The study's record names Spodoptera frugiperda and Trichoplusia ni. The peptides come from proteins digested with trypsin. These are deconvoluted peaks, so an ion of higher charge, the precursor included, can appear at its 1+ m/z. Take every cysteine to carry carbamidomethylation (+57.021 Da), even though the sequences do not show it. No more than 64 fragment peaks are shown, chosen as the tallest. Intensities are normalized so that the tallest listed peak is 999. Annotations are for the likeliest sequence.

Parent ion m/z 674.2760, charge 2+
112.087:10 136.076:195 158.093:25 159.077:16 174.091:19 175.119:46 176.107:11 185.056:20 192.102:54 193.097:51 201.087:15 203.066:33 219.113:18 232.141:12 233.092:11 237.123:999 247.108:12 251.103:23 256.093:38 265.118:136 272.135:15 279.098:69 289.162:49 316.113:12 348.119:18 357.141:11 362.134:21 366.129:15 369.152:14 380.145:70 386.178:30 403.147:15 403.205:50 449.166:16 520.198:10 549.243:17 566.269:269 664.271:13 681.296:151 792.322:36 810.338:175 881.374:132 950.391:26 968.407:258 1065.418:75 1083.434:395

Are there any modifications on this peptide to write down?
No reportable modification.

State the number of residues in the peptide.
The peptide is 12 residues long.

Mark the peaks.
237.123: a2
1083.434: y10
566.269: y5
968.407: y9
136.076: immonium Y
810.338: y7
681.296: y6
265.118: b2
881.374: y8
1065.418: y10-H2O
380.145: b3
279.098: internal YD
403.205: y4
289.162: y3
175.119: y1
792.322: y7-H2O
203.066: internal DS
386.178: y4-NH3
950.391: y9-H2O
158.093: y1-NH3
251.103: internal YD-CO
362.134: b3-H2O
185.056: internal DS-H2O
348.119: internal YDS-H2O
549.243: y5-NH3
449.166: b4-H2O
159.077: internal SA
403.147: internal DSAE
272.135: y3-NH3
201.087: internal AE
366.129: internal YDS
664.271: y6-NH3
232.141: y2
247.108: b2-H2O
316.113: internal AED
112.087: immonium R-NH3

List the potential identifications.
- TYDSAEDYNGGR 0.99

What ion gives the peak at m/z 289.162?
The annotation at m/z 289.162 is y3, which stands for the last 3 residues (GGR), charge 1+.

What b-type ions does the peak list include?
b2 and b3.

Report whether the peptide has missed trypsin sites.
Zero missed sites.